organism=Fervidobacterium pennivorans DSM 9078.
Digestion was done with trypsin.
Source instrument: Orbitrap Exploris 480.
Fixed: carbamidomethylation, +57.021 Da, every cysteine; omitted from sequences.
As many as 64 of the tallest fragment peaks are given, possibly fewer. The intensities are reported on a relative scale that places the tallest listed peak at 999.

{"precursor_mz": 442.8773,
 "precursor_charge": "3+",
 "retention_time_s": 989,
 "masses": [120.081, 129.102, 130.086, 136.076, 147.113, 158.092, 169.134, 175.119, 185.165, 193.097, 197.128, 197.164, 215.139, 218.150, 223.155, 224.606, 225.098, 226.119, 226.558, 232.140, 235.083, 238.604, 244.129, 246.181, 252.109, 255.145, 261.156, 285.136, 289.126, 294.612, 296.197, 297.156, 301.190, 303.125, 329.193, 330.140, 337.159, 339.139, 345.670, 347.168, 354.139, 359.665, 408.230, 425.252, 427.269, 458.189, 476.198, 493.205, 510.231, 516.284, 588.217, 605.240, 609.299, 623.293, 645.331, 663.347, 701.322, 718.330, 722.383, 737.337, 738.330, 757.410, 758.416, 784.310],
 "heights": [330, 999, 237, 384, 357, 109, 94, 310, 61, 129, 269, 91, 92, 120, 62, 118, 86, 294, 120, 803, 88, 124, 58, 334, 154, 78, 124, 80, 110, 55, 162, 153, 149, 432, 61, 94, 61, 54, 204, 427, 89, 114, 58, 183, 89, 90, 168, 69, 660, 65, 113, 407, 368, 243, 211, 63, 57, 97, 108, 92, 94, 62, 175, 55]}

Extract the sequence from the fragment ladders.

A precursor at m/z 442.8773 with charge 3+ means a neutral mass of 1325.610 Da.

y ions: C-terminus first, starting mass water plus a proton (19.018):
y1 175.119: +156.101 = R
y2 232.140: +57.021 = G
y3 347.168: +115.028 = a gap consistent with D
y4 510.231: +163.063 = Y
y5 609.299: +99.068 = V
y6 722.383: +113.084 = L/I
Last y ion to MH+: 604.23 = a gap (residues unknown)

b-ion series, N-terminus onward, starting at 1.007 (a proton):
b2 252.109: +251.102 = possibly H + N (order not shown)
b3 339.139: +87.030 = S
b4 476.198: +137.059 = H
b5 605.240: +129.042 = E
b6 718.330: +113.090 = L/I

From these steps alone: [251.102 Da]SHELVY[115.028 Da]GR. Any L could be I.

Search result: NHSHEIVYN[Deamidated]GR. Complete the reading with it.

- NH: calculated 251.102, observed 251.102
- N[Deamidated]: calculated 115.027, observed 115.028
The peptide's calculated mass is 1325.611 Da.

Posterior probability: 0.99
What each peak is: 175.119 = y1; 232.140 = y2; 347.168 = y3; 510.231 = y4; 609.299 = y5; 722.383 = y6; 252.109 = b2; 339.139 = b3; 476.198 = b4; 238.604 = b4(2+); 605.240 = b5; 303.125 = b5(2+); 718.330 = b6; 359.665 = b6(2+); 158.092 = y1-NH3; 330.140 = y3-NH3; 493.205 = y4-NH3; 235.083 = b2-NH3; 458.189 = b4-H2O; 588.217 = b5-NH3; 294.612 = b5-NH3(2+); 225.098 = int HS; 354.139 = int SHE; 136.076 = imm. Y